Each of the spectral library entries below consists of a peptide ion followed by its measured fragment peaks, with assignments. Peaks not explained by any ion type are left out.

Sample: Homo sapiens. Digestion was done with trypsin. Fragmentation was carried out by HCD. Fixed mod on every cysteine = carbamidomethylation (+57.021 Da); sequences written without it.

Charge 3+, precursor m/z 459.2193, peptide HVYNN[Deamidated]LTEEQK
110.071 | 184 imm H
129.102 | 382 y1-18
136.076 | 75 imm Y
209.139 | 264 a2
237.135 | 576 b2
257.159 | 77 y2-18
258.144 | 183 y2-17
275.171 | 110 y2
386.202 | 217 y3-18
400.198 | 112 b3
404.215 | 88 y3
514.240 | 208 b4
533.254 | 263 y4
629.267 | 999 b5
634.305 | 795 y5
742.350 | 89 b6
Confidence in the match: 95%

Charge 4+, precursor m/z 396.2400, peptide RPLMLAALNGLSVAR
157.134 | 94 int. LA-28
159.114 | 74 int. SV-28
172.073 | 53 int. NG
175.121 | 324 y1
185.131 | 153 int. LA
187.109 | 61 int. SV
211.146 | 64 int. PL
229.132 | 57 y2-17
246.158 | 242 y2
254.164 | 56 b2
341.708 | 47 b6(2+)
345.226 | 99 y3
367.249 | 401 b3
432.260 | 999 y4
470.293 | 282 a4
498.288 | 591 b4
519.299 | 77 b10(2+)
545.341 | 54 y5
583.380 | 61 a5
584.363 | 58 y6-18
602.369 | 196 y6
611.378 | 216 b5
682.404 | 185 b6
698.403 | 57 y7-18
716.408 | 329 y7
753.451 | 318 b7
866.535 | 61 b8
Confidence in the match: 99%

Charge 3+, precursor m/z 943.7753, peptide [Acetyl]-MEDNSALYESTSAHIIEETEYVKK
129.103 | 411 y1-18
146.064 | 297 a1
174.058 | 636 b1
227.066 | 383 int. ED-18
245.077 | 331 int. ED
275.207 | 312 y2
532.168 | 119 b4
537.340 | 354 y4
601.190 | 704 b5-18
602.183 | 141 b5-17
619.200 | 367 b5
672.231 | 297 b6-18
673.221 | 152 b6-17
767.432 | 110 y6
824.430 | 117 y14(2+)
1005.496 | 140 y17-17(2+)
1014.004 | 999 y17(2+)
1025.534 | 190 y8
1070.535 | 520 y18(2+)
1106.067 | 132 y19(2+)
1106.571 | 270 y19(2+) isotope
1138.600 | 455 y9
1388.751 | 135 y11
Confidence in the match: 99%

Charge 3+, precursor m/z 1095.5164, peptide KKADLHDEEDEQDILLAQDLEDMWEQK
386.203 | 100 y3-18
404.213 | 141 y3
590.297 | 311 y4
693.398 | 106 b6
721.332 | 117 y5
768.829 | 105 b13-17(2+)
777.344 | 507 b13(2+)
825.378 | 98 b14-17(2+)
833.878 | 844 b14(2+)
836.364 | 153 y6
881.414 | 114 b15-18(2+)
890.427 | 999 b15(2+)
946.964 | 840 b16(2+)
965.408 | 107 y7
982.480 | 643 b17(2+)
1078.486 | 326 y8
1193.528 | 260 y9
1304.541 | 279 y10-17
1321.584 | 267 y10
1392.611 | 627 y11
1505.693 | 404 y12
Confidence in the match: 99%